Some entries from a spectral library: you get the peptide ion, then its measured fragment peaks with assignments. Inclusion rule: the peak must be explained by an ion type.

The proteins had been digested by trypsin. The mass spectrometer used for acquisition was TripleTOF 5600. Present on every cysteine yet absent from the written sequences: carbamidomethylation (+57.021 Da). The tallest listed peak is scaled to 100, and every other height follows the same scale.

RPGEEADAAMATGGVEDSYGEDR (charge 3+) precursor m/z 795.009
[175.120, 7] y1
[254.164, 5] b2
[290.145, 15] y2
[413.693, 7] b8++
[419.189, 3] y3
[449.208, 18] b9++
[476.210, 43] y4
[569.265, 7] b5
[639.275, 49] y5
[755.333, 35] b7
[826.376, 42] b8
[869.409, 14] a9
[897.410, 100] b9
[1486.610, 3] y14
[1744.756, 6] b18
[2383.027, 70] p
Match probability: 99%